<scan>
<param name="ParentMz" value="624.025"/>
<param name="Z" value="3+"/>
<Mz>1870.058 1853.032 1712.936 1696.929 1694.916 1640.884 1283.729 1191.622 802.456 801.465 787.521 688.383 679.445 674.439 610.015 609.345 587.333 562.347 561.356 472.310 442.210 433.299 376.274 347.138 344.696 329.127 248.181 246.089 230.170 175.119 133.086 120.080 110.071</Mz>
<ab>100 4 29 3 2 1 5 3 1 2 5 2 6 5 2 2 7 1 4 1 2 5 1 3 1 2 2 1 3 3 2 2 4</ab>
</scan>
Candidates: {"NK[+229.1629]DTLFQDFK[+229.1629]R": "very likely"}
Calculated mass: 1869.0514 Da; Intensity explained: 62%; Taxon: Mus musculus
Peak identities:
* 1870.06 = parent
* 587.33 = b3
* 679.45 = y3
* 1283.73 = y8
* 1191.62 = b8
* 175.12 = y1
* 230.17 = intact tag
* 120.08 = immonium F
* 688.38 = b4
* 801.47 = b5
* 472.31 = b2
* 344.70 = b4++

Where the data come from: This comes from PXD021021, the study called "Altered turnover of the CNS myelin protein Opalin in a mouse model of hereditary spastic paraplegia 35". Sample: Mus musculus. Experimental condition: material: brain myelin; mixed conditions: wild type and FA2H knockout at 6, 13 and 17 months. The sample was digested using trypsin. Mass spectrometer: LTQ Orbitrap Velos. These are deconvoluted peaks, so an ion of higher charge, the precursor included, can appear at its 1+ m/z.